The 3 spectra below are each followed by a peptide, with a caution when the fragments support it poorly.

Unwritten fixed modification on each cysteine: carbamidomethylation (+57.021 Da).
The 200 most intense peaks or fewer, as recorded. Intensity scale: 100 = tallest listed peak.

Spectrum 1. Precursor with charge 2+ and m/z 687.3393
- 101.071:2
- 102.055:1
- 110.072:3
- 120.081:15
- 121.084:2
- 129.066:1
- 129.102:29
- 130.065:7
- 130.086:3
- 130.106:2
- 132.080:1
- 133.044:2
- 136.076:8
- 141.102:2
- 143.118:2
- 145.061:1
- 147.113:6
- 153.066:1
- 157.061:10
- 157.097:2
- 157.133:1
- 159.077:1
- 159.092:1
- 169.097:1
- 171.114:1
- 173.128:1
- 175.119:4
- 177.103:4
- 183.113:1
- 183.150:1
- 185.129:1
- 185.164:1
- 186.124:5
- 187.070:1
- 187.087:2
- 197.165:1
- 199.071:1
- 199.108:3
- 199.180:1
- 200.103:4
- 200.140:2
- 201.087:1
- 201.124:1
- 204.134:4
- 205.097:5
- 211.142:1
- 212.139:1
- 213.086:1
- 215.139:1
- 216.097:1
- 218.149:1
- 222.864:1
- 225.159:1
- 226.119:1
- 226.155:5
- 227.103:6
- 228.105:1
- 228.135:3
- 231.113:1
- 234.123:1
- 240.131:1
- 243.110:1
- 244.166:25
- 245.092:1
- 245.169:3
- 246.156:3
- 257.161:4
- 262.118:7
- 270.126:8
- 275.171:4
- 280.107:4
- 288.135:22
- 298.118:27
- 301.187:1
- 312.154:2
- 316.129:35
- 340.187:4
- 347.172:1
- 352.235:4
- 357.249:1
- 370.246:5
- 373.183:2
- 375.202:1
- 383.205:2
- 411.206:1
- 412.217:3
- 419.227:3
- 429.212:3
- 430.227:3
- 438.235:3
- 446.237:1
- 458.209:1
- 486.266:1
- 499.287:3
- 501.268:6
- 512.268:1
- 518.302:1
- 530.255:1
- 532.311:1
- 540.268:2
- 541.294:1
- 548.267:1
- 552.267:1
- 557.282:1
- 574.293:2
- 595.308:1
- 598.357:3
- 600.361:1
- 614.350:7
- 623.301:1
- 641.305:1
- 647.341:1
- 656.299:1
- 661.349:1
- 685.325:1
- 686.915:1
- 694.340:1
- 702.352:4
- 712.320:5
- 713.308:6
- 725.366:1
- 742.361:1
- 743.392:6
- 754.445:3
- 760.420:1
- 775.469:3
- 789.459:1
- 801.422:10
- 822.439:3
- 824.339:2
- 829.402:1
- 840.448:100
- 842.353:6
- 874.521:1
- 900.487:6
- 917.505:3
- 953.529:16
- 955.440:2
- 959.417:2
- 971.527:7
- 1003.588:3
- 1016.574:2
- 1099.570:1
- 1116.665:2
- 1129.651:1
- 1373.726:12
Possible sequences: unassigned

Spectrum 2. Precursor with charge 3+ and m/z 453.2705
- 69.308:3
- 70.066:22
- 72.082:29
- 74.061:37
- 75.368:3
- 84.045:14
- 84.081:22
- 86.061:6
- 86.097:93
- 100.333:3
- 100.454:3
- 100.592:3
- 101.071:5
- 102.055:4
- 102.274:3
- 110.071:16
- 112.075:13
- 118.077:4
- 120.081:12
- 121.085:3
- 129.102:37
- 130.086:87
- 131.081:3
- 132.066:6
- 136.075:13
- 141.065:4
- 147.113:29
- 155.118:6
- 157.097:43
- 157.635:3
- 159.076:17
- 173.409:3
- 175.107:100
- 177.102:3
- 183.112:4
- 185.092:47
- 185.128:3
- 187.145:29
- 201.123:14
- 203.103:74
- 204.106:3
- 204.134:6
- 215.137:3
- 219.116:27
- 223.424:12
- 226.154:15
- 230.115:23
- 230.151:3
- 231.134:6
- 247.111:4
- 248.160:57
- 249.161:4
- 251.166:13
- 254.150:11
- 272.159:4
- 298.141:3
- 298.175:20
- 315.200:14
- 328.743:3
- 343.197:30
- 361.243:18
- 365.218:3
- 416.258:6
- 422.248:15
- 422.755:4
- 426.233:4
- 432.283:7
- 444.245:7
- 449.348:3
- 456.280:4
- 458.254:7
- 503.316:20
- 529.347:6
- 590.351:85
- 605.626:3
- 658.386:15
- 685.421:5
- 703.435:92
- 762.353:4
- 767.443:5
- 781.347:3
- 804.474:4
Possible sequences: no reliable match

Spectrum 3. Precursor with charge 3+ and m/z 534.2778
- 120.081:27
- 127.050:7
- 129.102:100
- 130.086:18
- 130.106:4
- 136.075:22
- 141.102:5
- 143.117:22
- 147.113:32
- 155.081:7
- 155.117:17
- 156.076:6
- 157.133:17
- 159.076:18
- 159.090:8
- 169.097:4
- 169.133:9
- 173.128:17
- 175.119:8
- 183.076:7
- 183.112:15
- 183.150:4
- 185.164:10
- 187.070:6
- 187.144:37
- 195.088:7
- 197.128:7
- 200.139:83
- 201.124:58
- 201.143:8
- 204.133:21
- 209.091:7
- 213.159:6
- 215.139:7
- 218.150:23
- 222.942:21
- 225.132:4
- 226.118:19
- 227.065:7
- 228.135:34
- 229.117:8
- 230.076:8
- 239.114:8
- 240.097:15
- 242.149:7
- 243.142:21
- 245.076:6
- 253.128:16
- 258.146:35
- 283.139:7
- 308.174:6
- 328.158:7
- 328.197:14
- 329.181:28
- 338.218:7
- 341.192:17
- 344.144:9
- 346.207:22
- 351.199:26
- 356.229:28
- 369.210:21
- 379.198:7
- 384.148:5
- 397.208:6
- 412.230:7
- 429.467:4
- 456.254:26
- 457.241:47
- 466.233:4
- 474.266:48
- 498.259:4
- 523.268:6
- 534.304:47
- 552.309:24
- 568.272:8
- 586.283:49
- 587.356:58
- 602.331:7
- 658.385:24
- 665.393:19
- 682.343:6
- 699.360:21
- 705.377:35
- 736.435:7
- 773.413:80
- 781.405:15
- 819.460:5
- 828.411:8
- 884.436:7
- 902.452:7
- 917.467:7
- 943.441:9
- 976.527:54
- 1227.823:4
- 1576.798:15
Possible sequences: unassigned

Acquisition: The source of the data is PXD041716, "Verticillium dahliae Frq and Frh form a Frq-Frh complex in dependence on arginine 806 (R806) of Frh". Sample origin: Verticillium dahliae JR2. Digestion was done with trypsin. Spectrometer: Q Exactive HF. Multiply charged fragments may be listed at their singly charged m/z, since the data were charge-deconvoluted.